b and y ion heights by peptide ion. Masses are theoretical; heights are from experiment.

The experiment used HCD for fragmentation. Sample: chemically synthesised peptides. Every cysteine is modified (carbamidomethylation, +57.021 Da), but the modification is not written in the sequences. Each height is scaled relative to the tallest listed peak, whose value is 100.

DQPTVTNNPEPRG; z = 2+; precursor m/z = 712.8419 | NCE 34
232.140 2 y2
244.093 64 b2
329.193 73 y3
341.146 3 b3
442.193 4 b4
442.715 2 y8^2+
458.236 4 y4
492.249 2 y9^2+
541.262 1 b5
555.289 72 y5
591.299 64 y11^2+
669.331 24 y6
783.374 37 y7
884.422 97 y8
983.490 43 y9
1084.538 30 y10
1181.591 100 y11

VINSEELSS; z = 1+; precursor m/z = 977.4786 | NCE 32
193.082 14 y2
213.160 100 b2
327.203 81 b3
414.235 38 b4
543.277 38 b5
651.283 5 y6
672.320 78 b6
785.404 7 b7

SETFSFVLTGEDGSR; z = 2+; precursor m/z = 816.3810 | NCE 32
175.119 27 y1
217.082 36 b2
318.130 25 b3
319.172 56 y3
434.199 16 y4
552.230 6 b5
563.242 5 y5
620.263 49 y6
721.311 61 y7
834.395 100 y8
933.464 60 y9
1080.532 43 y10
1167.564 58 y11
1314.632 15 y12
1415.680 4 y13

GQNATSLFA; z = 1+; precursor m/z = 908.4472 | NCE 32
186.087 100 b2
237.123 33 y2
300.130 63 b3
350.207 5 y3
371.167 64 b4
472.215 34 b5
559.247 17 b6
672.331 35 b7
819.400 14 b8

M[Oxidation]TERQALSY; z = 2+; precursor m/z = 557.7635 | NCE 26
182.081 46 y1
249.090 4 b2
269.113 94 y2
331.650 6 b5^2+
367.169 35 b6^2+
382.197 3 y3
423.711 13 b7^2+
453.234 5 y4
467.227 25 b8^2+
534.234 3 b4
662.293 7 b5
733.330 48 b6
737.394 4 y6
846.414 100 b7
866.437 6 y7
933.446 30 b8
967.484 3 y8

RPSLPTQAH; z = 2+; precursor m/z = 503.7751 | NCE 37
156.077 100 y1
227.114 20 y2
254.161 2 b2
276.169 2 b5^2+
326.692 2 b6^2+
341.193 2 b3
454.277 21 b4
456.220 1 y4
553.273 5 y5
652.378 14 b6
780.436 20 b7
850.442 2 y8
851.473 19 b8

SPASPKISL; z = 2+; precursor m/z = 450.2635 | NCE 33
132.102 27 y1
185.092 91 b2
219.134 56 y2
256.129 55 b3
279.186 10 y5^2+
284.658 3 b6^2+
332.218 3 y3
341.200 11 b7^2+
343.161 19 b4
384.716 1 b8^2+
406.747 66 y8^2+
440.214 2 b5
460.313 17 y4
557.366 100 y5
568.309 13 b6
644.398 57 y6
681.393 16 b7
715.435 47 y7
768.425 10 b8
812.488 5 y8

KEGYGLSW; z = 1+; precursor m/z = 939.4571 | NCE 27
205.097 5 y1
258.145 14 b2
292.129 20 y2
315.166 8 b3
405.213 2 y3
462.235 3 y4
478.230 43 b4
535.251 15 b5
625.298 9 y5
648.335 100 b6
682.320 21 y6
735.367 73 b7
811.362 16 y7

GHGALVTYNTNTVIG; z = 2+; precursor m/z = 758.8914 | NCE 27
189.123 53 y2
195.088 14 b2
252.109 6 b3
288.192 8 y3
323.146 12 b4
436.230 24 b5
457.230 5 b9^2+
507.754 12 b10^2+
535.299 45 b6
564.775 11 b11^2+
615.299 100 b12^2+
636.346 21 b7
664.833 20 b13^2+
721.375 8 b14^2+
799.410 17 b8
913.453 18 b9
1014.500 18 b10
1128.543 6 b11
1229.591 26 b12
1328.659 38 b13

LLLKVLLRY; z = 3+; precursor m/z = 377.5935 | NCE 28
182.081 1 y1
227.175 14 b2
338.182 5 y2
340.259 1 b3
396.261 45 y6^2+
451.266 26 y3
452.803 41 y7^2+
468.354 1 b4
509.345 47 y8^2+
564.350 49 y4
567.423 5 b5
663.419 100 y5
791.514 32 y6
904.598 3 y7